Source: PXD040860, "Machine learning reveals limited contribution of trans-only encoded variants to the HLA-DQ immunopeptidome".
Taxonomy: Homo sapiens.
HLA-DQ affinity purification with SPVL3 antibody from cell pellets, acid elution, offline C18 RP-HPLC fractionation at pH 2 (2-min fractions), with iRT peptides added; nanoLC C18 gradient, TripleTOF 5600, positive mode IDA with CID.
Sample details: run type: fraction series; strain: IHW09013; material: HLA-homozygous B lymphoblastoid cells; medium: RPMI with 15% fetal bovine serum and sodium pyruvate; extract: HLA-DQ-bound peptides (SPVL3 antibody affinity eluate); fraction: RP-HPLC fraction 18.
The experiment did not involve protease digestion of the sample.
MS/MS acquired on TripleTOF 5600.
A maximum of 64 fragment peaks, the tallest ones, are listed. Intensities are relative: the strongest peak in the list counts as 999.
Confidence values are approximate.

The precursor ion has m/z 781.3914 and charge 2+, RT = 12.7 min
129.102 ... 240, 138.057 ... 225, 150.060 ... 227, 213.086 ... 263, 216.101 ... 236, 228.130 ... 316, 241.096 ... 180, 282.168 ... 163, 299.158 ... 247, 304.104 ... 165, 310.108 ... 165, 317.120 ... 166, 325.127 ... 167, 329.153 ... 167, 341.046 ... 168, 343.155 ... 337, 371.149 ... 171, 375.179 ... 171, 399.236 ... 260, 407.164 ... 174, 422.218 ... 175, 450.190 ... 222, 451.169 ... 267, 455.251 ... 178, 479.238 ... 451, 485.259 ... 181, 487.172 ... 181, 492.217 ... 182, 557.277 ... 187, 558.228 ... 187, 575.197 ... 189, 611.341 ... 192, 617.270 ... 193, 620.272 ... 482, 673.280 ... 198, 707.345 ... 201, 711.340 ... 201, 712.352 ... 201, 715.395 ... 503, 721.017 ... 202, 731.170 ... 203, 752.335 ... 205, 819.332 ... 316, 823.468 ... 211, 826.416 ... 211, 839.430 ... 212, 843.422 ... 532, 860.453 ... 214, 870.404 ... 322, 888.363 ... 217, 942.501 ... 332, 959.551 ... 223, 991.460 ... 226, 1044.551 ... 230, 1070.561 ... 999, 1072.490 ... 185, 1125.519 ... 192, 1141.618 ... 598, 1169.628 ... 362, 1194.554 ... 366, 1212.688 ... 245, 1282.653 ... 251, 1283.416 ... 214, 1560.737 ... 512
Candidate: IRESTGAQVQVAGDM, 0.99
Share of listed intensity explained: 26%; Bonds covered: 6 of 14; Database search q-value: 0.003; Observed mass: 1560.768 Da
Peak assignments:
  150.06 y1
  492.22 y5
  620.27 y6
  399.24 b3
  843.42 b8
  422.22 b8^2+
  942.50 b9
  1070.56 b10
  1169.63 b11
  304.10 y3-18
  826.42 b8-17
  228.13 internal-VAG